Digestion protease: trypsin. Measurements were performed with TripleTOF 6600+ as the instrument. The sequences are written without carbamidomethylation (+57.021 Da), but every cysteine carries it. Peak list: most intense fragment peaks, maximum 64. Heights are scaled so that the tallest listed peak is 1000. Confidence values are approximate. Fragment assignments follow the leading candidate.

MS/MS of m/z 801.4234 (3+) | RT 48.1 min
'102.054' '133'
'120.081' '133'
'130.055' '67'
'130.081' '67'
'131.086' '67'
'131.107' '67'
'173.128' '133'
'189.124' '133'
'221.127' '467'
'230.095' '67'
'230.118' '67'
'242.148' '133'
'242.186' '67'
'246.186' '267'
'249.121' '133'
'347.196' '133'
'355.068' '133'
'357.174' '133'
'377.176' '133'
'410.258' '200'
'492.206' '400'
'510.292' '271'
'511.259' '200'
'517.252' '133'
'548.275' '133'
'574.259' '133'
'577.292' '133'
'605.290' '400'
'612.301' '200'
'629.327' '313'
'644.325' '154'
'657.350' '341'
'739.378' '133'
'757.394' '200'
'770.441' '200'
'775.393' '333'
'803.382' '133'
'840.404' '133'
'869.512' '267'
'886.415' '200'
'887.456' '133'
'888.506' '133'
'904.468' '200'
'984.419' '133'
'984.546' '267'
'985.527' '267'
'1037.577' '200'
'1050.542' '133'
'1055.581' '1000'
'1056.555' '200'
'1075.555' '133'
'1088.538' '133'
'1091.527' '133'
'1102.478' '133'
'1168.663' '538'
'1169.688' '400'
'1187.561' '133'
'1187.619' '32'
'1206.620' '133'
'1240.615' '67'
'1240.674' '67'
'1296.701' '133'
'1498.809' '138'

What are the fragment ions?
y(2) 246.186 | y(4) 510.292 | y(5) 657.350 | y(6) 770.441 | y(7) 869.512 | y(8) 984.546 | y(9) 1055.581 | y(10) 1168.663 | y(11) 1296.701 | y(13) 1498.809 | b(2) 249.121 | b(3) 377.176 | b(4) 492.206 | b(5) 605.290 | b(7) 775.393 | y(9)-H2O 1037.577 | b(7)-H2O 757.394 | b(8)-H2O 886.415 | b(10)-H2O 1088.538 | a(2) 221.127 | a(5) 577.292 | internal-QL 242.148 | internal-QDL 357.174 | immonium E 102.054 | immonium F 120.081

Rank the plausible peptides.
TFQDLGLETTQLADVLFTYVK [firm]

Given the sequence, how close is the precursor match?
Since the calculated m/z is 801.4212, the error works out to +2.8 ppm.

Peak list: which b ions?
b2, b3, b4, b5 and b7.

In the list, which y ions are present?
y2, y4, y5, y6, y7, y8, y9, y10, y11 and y13.

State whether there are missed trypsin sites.
Zero missed sites.